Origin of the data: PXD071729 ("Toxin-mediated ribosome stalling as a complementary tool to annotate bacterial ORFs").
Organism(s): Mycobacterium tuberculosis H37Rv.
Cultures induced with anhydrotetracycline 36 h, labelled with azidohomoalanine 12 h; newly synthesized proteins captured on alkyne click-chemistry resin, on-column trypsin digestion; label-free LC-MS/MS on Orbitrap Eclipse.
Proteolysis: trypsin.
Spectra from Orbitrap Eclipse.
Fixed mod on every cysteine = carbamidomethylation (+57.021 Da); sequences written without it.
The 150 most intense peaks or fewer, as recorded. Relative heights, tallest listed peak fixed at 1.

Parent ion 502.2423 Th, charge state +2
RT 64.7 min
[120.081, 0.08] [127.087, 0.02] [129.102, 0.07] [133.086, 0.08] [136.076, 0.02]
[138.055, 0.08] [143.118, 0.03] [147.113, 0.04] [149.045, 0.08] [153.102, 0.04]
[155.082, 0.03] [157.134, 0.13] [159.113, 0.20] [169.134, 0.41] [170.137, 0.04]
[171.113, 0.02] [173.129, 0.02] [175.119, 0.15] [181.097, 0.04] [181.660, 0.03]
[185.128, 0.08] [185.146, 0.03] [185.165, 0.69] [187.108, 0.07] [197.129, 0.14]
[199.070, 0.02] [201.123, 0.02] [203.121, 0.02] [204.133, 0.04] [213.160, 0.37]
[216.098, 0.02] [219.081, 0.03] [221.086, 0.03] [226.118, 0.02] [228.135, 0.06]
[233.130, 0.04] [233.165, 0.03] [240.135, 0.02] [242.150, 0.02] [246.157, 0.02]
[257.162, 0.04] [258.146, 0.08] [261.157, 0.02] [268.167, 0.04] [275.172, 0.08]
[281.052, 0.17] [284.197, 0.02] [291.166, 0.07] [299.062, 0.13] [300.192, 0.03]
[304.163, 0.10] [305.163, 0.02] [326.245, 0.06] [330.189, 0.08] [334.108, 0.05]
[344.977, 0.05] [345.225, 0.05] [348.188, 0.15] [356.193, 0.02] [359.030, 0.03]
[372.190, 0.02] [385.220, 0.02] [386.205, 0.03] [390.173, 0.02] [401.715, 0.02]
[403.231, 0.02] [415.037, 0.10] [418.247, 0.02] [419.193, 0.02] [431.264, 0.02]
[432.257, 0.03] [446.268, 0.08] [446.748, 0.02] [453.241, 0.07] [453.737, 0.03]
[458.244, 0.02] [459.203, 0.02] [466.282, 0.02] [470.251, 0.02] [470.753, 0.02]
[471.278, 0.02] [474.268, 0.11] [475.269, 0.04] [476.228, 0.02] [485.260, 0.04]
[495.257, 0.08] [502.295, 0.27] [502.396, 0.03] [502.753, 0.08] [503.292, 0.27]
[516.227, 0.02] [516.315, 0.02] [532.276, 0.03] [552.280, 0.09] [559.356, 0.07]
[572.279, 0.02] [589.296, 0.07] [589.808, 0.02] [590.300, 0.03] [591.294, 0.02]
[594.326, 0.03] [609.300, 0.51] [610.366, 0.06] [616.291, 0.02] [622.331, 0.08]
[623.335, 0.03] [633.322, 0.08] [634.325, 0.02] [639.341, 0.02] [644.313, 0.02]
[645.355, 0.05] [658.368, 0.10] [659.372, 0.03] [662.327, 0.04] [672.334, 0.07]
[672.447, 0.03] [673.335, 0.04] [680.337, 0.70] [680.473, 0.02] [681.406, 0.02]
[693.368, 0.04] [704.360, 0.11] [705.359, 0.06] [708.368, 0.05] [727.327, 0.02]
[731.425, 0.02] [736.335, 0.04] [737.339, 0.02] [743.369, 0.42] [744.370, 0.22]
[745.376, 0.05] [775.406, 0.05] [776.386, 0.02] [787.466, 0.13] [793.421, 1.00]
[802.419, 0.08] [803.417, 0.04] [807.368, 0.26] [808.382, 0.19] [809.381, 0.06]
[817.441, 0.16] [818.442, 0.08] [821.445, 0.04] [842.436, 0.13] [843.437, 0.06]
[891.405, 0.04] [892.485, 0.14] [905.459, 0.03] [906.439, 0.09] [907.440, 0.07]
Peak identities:
m/z 169.134: a2
m/z 170.137: a2 iso1
m/z 175.119: y1
m/z 197.129: b2
m/z 268.167: b3
m/z 345.225: y3
m/z 470.251: parent-CH4SO++
m/z 470.753: parent-CH4SO++ iso1
m/z 474.268: y4
m/z 475.269: y4 iso1
m/z 589.296: y5
m/z 590.300: y5 iso1
m/z 672.334: y6-CH4SO
m/z 673.335: y6-CH4SO iso1
m/z 736.335: y6
m/z 737.339: y6 iso1
m/z 743.369: y7-CH4SO
m/z 744.370: y7-CH4SO iso1
m/z 745.376: y7-CH4SO iso2
m/z 807.368: y7
m/z 842.436: y8-CH4SO
m/z 843.437: y8-CH4SO iso1
m/z 906.439: y8
m/z 907.440: y8 iso1
Sequences that fit:
1. PVAM[Oxidation]DEGLR: 0.80